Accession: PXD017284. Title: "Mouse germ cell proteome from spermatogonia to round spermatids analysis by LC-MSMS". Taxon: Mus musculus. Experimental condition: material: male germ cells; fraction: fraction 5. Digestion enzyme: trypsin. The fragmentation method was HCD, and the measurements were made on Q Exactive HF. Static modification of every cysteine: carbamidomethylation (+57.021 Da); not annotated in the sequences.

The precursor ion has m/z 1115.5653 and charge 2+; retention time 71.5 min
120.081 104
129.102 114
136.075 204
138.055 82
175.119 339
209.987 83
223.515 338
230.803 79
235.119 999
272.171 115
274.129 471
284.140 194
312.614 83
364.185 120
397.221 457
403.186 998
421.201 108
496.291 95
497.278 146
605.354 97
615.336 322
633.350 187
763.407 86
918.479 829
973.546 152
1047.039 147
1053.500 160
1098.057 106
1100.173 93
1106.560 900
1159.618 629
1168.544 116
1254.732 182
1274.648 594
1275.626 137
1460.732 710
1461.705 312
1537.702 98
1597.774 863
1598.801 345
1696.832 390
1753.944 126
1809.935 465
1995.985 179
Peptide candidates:
- HPWIVHWDQLPQYQLNR, 0.99
Elemental formula: C105H148N30O25
Error: -3.2 ppm
Bonds covered: 9 of 16
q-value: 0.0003
Protein match: Ribosomal protein S6 kinase alpha-3 (Rps6ka3, P18654)
Residues: 676-692
Species: Mus musculus
Ions assigned: 175.119 is y1; 918.479 is y7; 1159.618 is y9; 1274.648 is y10; 1460.732 is y11; 1597.774 is y12; 1809.935 is y14; 1047.039 is y16²⁺; 235.119 is b2; 421.201 is b3; 633.350 is b5; 403.186 is b3-H2O; 615.336 is b5-H2O; 1053.500 is b8-H2O; 605.354 is a5; 1106.560 is p-H2O²⁺; 284.140 is PW internal; 397.221 is PWI internal; 496.291 is PWIV internal; 136.075 is imm(Y)